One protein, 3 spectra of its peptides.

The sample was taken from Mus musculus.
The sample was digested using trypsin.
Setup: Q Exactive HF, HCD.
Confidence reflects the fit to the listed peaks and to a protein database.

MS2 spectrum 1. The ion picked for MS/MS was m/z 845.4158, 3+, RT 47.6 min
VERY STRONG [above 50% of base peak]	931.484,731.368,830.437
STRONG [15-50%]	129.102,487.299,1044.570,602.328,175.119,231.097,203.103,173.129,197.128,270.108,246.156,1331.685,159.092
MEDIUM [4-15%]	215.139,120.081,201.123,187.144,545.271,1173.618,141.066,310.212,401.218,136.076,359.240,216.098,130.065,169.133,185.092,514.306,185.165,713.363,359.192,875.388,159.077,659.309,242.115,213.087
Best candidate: TEKWNTDNTLGTEITVEDQLAR
ID confidence: almost certain
Ions assigned: 141.07 int GT-H2O, 159.08 int GT, 159.09 immonium W, 173.13 int TV-CO, 175.12 y1, 187.14 int TL-CO, 197.13 int TL-H2O, 201.12 int TV, 203.10 a2, 213.09 b2-H2O, 215.14 int TL, 216.10 int NT, 231.10 b2, 246.16 y2, 359.19 b3, 359.24 y3, 487.30 y4, 545.27 b4, 602.33 y5, 659.31 b5, 713.36 y6-H2O, 731.37 y6, 830.44 y7, 875.39 b7, 931.48 y8, 1044.57 y9, 1173.62 y10, 1331.69 y12

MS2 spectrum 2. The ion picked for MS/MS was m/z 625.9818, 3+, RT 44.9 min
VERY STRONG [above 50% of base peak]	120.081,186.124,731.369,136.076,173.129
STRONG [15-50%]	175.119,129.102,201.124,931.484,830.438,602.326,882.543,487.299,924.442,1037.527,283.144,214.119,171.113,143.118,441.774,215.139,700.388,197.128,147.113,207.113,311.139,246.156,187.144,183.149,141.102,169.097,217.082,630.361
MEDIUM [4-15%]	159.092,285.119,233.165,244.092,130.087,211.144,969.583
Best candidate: TDNTLGTEITVEDQLAR
ID confidence: almost certain
Ions assigned: 175.12 y1, 217.08 b2, 246.16 y2, 487.30 y4, 602.33 y5, 731.37 y6, 830.44 y7, 931.48 y8

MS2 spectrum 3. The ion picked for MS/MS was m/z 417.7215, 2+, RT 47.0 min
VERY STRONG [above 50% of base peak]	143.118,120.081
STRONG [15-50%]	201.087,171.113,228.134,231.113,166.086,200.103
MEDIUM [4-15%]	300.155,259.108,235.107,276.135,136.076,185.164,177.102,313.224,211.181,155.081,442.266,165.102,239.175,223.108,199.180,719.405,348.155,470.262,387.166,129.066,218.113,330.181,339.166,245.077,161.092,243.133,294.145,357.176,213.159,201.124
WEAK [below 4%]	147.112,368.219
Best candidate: GLGLEFQA
ID confidence: highly likely
Ions assigned: 120.08 immonium F, 143.12 a2, 171.11 b2, 200.10 y2-H2O, 201.09 y2-NH3, 218.11 y2, 228.13 b3, 243.13 int LE, 276.14 int FQ, 300.16 int GLE, 348.16 y3-NH3, 442.27 a5, 470.26 b5

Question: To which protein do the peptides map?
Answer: Non-selective voltage-gated ion channel VDAC1 (Vdac1, Q60932).

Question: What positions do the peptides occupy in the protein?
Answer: TEKWNTDNTLGTEITVEDQLAR (85-106), TDNTLGTEITVEDQLAR (90-106), GLGLEFQA (289-296).

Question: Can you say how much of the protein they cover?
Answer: Coverage = 30/296 residues = 10%.